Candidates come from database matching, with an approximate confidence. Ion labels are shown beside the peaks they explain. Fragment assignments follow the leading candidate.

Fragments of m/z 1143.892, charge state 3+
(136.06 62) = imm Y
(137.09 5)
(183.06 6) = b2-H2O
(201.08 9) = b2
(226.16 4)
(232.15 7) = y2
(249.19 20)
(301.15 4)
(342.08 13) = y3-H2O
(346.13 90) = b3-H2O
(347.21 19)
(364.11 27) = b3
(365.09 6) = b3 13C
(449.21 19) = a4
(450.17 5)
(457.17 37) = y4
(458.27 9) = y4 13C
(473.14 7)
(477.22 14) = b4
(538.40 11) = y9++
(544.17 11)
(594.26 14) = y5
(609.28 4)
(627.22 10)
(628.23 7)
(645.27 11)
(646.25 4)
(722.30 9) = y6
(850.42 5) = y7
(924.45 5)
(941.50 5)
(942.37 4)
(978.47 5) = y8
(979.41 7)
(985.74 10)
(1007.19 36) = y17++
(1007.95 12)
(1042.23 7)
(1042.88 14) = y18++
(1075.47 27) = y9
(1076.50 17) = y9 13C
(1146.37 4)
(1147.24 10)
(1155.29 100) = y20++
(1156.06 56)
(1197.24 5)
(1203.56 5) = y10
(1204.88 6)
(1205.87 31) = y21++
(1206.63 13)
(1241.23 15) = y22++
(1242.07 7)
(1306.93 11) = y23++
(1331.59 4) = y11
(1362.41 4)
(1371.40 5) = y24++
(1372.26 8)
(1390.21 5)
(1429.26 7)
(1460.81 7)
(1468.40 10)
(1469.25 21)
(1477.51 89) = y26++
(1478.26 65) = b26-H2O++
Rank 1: VTYIPDEMATPQAPSQQLQQQPQQQHPQGR (0.99)
Formula: C146H229N45O49S
Calculated monoisotopic mass: 3428.6531 Da
Explained intensity: 70%
Bond coverage: 19 of 29
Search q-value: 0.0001
Neutral mass: 3428.654 Da
Residues whose order the peaks leave open: V1-T2, P5-D6, P11-Q12, P14-Q19, P27-Q28, G29-R30

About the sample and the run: Source species: Xenopus laevis. Experimental condition: material: egg extract; extract: biotinylated H3.3 N-terminal tail peptide pull-down, streptavidin beads. Digestion protease: trypsin. Which instrument and fragmentation? Orbitrap Fusion and HCD. Fragment tolerance: 0.5 m/z.